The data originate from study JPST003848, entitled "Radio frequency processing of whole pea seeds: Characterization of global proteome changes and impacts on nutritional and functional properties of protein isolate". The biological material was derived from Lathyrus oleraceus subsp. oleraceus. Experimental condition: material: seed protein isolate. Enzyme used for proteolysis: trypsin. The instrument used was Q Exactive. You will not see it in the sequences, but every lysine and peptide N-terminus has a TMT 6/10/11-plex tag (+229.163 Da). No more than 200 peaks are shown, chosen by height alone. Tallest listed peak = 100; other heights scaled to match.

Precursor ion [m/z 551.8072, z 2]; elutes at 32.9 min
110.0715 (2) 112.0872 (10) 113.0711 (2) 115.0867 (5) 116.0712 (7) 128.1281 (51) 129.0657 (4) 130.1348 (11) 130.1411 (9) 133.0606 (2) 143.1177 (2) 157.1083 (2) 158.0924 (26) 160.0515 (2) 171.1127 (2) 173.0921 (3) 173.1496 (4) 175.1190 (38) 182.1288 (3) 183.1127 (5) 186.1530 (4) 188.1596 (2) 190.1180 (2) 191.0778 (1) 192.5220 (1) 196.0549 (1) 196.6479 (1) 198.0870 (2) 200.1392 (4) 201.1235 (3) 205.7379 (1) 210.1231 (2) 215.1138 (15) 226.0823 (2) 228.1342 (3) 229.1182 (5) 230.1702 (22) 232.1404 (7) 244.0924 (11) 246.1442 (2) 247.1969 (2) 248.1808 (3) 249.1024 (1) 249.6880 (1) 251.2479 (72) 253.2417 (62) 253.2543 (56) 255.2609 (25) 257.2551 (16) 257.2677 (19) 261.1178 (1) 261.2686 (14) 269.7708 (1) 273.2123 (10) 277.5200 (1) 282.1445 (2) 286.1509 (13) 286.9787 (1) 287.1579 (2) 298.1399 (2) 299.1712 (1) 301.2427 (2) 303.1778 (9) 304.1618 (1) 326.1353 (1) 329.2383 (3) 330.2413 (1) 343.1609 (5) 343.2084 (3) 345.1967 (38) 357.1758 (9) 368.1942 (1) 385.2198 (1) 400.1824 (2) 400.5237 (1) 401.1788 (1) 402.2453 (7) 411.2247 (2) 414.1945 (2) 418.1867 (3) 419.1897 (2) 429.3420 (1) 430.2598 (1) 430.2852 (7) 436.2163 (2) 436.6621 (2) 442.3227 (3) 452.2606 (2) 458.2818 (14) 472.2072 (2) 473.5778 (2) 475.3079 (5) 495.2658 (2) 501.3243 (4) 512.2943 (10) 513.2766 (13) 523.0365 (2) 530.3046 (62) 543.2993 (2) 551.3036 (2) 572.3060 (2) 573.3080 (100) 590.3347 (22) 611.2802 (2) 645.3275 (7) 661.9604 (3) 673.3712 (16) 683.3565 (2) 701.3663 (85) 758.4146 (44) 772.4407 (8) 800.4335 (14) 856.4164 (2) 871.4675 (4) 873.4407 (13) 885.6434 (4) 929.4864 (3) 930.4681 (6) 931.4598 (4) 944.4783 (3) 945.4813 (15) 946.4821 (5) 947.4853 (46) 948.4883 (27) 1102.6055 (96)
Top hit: DLDQVAGR 99%
Chemical formula: C43[13C]4H80N13[15N]O16 | Theoretical neutral mass: 1101.5981 Da | Backbone bonds with an ion: 7 of 7 | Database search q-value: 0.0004 | Precursor neutral mass: 1101.600 Da | Residues the ladder does not order: none
Explained peaks: 112.09 is R-NH3 immonium, 128.13 is tag reporter, 129.07 is internal AG, 130.13 is tag reporter, 130.14 is tag reporter, 143.12 is internal VA-CO, 157.11 is y1-H2O, 158.09 is y1-NH3, 171.11 is internal VA, 175.12 is y1, 200.14 is internal QV-CO, 201.12 is internal LD-CO, 215.11 is y2-NH3, 228.13 is internal QV, 229.12 is internal LD, 230.17 is cleaved tag, 232.14 is y2, 244.09 is internal DQ, 286.15 is y3-NH3, 299.17 is internal QVA, 303.18 is y3, 343.16 is internal DQV, 345.20 is b1, 357.18 is internal LDQ, 385.22 is y4-NH3, 402.25 is y4, 430.29 is a2, 458.28 is b2, 513.28 is y5-NH3, 530.30 is y5, 573.31 is b3, 645.33 is y6, 673.37 is a4, 683.36 is b4-H2O, 701.37 is b4, 758.41 is y7, 772.44 is a5, 800.43 is b5, 871.47 is b6, 1102.61 is p